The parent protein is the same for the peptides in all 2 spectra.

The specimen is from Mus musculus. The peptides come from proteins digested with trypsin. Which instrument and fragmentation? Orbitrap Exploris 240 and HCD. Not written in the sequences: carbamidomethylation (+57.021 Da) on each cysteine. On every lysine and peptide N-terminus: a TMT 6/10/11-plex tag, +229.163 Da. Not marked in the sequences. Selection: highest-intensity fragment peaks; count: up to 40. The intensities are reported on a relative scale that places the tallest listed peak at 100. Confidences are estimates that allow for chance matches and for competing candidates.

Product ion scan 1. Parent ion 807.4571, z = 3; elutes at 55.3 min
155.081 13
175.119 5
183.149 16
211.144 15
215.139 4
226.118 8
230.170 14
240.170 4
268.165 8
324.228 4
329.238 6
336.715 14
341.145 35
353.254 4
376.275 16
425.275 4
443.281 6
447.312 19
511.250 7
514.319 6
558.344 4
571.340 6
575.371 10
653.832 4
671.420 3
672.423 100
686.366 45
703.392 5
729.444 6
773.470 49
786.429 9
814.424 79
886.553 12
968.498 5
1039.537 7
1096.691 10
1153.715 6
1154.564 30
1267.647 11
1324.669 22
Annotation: 672.423 [y4], 814.424 [b6], 773.470 [y5], 686.366 [b5], 341.145 [internal DQP], 1154.564 [b10], 1324.669 [b12], 447.312 [y2], 376.275 [y1], 183.149 [internal PL-28], 211.144 [internal PL], 230.170 [tag ion], 336.715 [y4^2+], 155.081 [internal PG], 886.553 [y6], 1267.647 [b11], 1096.691 [y8], 575.371 [y3], 786.429 [a6], 268.165 [internal LGP], 226.118 [internal QP], 511.250 [internal PGADLG], 1039.537 [b9], 1153.715 [y9], 514.319 [b3], 443.281 [b2], 329.238 [b1], 571.340 [b4], 968.498 [b8], 324.228 [internal PLI], 558.344 [y3-17], 425.275 [b2-18], 215.139 [internal IT]
Hits:
1. VNAGDQPGADLGPLITPQAK	99%

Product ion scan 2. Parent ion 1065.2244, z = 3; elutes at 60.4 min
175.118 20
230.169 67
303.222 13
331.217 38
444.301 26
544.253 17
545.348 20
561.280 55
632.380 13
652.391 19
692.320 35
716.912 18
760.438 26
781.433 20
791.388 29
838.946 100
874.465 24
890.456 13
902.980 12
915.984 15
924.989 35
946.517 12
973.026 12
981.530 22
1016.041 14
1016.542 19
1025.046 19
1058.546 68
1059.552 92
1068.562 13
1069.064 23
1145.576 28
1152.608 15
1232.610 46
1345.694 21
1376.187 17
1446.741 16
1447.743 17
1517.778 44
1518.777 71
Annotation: 838.946 [b10^2+], 1059.552 [p-17^3+], 1518.777 [y15 M+1], 1058.546 [y10], 230.169 [tag ion], 561.280 [y5], 1232.610 [y12], 1517.778 [y15], 331.217 [b1], 924.989 [b12^2+], 692.320 [y6], 791.388 [y7], 1145.576 [y11], 444.301 [b2], 760.438 [b5], 874.465 [b11^2+], 1069.064 [b15^2+ M+1], 981.530 [b13^2+], 1345.694 [y13], 545.348 [b3], 175.118 [y1], 781.433 [b9^2+], 1016.542 [b14-17^2+], 652.391 [b7^2+], 1025.046 [b14^2+], 716.912 [b8^2+], 544.253 [y5-17], 1447.743 [y14 M+1], 1446.741 [y14], 915.984 [b12-18^2+], 1152.608 [b17^2+], 1016.041 [b14-18^2+], 890.456 [y8], 632.380 [b4], 303.222 [a1], 1068.562 [b15^2+], 946.517 [b6], 973.026 [b13-17^2+]
Hits:
1. TITSQWKEEDATLSSPAVVMPTMGR	99%

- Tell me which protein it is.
  Methylmalonate-semialdehyde/malonate-semialdehyde dehydrogenase [acylating], mitochondrial (Aldh6a1, Q9EQ20).

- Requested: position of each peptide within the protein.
  VNAGDQPGADLGPLITPQAK (345-364), TITSQWKEEDATLSSPAVVMPTMGR (511-535).

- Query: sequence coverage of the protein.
  45 out of 535 residues (8%).